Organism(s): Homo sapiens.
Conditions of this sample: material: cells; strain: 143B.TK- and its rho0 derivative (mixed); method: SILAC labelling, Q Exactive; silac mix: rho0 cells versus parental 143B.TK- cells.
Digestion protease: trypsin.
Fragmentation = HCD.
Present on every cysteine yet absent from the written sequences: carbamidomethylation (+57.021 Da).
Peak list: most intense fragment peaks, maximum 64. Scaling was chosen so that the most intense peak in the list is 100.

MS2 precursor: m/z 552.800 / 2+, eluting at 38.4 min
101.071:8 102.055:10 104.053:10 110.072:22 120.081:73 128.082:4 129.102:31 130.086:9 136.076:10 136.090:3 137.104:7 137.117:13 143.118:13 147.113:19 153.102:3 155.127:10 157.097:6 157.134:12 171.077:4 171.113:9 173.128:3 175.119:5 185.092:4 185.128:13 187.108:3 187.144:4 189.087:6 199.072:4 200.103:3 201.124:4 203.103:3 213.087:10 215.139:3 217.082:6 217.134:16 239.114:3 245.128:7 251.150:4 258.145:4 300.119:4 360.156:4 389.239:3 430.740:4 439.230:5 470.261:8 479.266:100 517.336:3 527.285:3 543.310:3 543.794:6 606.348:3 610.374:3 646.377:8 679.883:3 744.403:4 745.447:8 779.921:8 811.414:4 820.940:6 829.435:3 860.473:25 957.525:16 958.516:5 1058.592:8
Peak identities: 147.113 -> y1 +K, 389.239 -> y3 +LE, 517.336 -> y4 +K, 646.377 -> y5 +E, 745.447 -> y6 +V, 860.473 -> y7 +D, 430.740 -> y7²⁺, 957.525 -> y8 +P, 479.266 -> y8²⁺, 245.128 -> b2 +FP, 360.156 -> b3 +D, 129.102 -> y1-H2O, 130.086 -> y1-NH3, 258.145 -> y2-H2O, 470.261 -> y8-H2O²⁺, 217.134 -> a2, 543.794 -> precursor-H2O²⁺, 185.092 -> int. PD-CO, 213.087 -> int. PD, 102.055 -> immonium E, 120.081 -> immonium F
Candidate peptides:
1. FPDVEKLEK (99%)
Modified residues: none; Formula: C51H81N11O16; Calculated mass: 1103.5863 Da; Source protein: Dolichyl-phosphate beta-glucosyltransferase (ALG5, Q9Y673); Protein positions: 170-178; Protein's organism: Homo sapiens; Observed mass: 1103.585 Da; Residues the ladder does not order: L7-E8